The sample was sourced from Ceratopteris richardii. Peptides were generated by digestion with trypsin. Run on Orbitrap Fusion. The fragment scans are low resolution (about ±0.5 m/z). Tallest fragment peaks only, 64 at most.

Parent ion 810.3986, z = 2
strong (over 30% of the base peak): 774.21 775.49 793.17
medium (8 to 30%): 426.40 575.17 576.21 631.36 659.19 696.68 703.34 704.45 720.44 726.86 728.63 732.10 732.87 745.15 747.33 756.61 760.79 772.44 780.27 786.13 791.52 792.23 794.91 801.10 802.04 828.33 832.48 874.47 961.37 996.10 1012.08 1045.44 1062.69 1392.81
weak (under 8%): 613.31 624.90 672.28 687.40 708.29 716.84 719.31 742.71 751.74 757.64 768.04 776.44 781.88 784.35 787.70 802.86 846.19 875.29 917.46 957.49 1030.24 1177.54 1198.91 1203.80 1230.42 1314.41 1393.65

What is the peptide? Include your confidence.
VQSEDTSVAQGTLER (confidence 99%)

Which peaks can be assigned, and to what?
mz,ion
575.17,y5
703.34,y6
774.21,y7
1392.81,y13
760.79,y14^2
747.33,b7
846.19,b8
917.46,b9
1045.44,b10
828.33,b8-18
719.31,a7
1393.65,y13+i

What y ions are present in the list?
y5, y6, y7, y13 and y14.

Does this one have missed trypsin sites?
No missed cleavages.

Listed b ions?
b7, b8, b9 and b10.

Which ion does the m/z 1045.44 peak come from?
The signal at m/z 1045.44 corresponds to b10, namely the first 10 residues (VQSEDTSVAQ), charge 1+.